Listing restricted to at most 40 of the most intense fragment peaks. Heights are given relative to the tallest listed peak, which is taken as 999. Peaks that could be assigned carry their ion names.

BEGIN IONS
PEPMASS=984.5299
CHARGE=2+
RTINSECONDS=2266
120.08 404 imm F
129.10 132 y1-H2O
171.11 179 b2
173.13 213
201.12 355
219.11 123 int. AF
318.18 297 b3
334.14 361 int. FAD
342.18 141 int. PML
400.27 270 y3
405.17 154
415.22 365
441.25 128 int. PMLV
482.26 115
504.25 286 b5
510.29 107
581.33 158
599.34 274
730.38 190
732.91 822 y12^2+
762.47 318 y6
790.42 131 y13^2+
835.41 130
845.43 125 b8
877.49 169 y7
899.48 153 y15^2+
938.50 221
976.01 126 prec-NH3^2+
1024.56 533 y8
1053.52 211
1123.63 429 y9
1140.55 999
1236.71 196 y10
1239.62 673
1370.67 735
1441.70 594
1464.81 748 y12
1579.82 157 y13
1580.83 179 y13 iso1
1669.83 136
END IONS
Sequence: VAFADPMLVFDFSKPRK
Match probability: 99%
Modifications: none; Calculated mass: 1967.0339 Da; Precursor error: +5.8 ppm; Matched intensity: 53%; From protein: Methyl-coenzyme M reductase subunit alpha (mcrA, Q6LWZ5); Protein positions: 514-530; Taxon: Methanococcus maripaludis; Measured neutral mass: 1967.045 Da; Order not fixed by the main ion series: V1-A2, P6-M7, F12-K14, P15-K17

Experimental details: Organisms in this study: Nitratidesulfovibrio vulgaris str. Hildenborough and Methanococcus maripaludis S2. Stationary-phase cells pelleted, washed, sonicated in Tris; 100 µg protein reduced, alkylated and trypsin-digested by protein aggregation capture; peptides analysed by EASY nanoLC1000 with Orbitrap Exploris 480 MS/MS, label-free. Recorded for this sample: treatment: monoculture; material: whole cells; medium: CCMA medium, anaerobic, 37 °C; time: stationary phase. Digest: trypsin. How were the spectra acquired? On Orbitrap Exploris 480, using HCD.